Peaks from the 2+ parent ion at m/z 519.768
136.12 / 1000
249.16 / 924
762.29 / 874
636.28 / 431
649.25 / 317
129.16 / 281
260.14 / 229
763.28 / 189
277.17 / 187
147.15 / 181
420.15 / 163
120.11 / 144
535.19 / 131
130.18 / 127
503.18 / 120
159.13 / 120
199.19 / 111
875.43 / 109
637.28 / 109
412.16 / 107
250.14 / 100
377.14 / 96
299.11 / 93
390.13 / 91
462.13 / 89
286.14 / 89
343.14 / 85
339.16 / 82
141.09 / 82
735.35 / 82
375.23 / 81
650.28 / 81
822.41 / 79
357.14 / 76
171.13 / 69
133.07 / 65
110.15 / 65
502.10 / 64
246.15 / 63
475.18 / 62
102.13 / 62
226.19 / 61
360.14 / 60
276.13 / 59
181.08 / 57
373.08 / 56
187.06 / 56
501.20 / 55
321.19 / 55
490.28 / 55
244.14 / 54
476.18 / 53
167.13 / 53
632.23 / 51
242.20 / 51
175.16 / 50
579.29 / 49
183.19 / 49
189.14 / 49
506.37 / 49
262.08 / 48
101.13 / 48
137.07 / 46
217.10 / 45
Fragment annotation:
147.15 y1 +K
260.14 y2 +L
420.15 y3 +C[+57.0215]
535.19 y4 +D
649.25 y5 +N
762.29 y6 +I
875.43 y7 +I
277.17 b2 +YI
390.13 b3 +I
242.20 y2-18
632.23 y5-17
249.16 a2
650.28 y5 13C
763.28 y6 13C
Top candidate: YIINDC[+57.0215]LK
Reliability: 99%
Molecular formula: C46H75N11O14S | Calculated monoisotopic mass: 1037.5216 Da | Backbone bonds with an ion: 7 of 7 | Measured neutral mass: 1037.521 Da | Order taken from the database: none

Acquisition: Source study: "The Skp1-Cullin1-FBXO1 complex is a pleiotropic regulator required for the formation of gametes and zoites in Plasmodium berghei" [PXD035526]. The sample analysed here came from Plasmodium berghei anka. Sample details: strain: ANKA; extract: anti-HA co-immunoprecipitation. The fragment scans are low resolution (about ±0.5 m/z).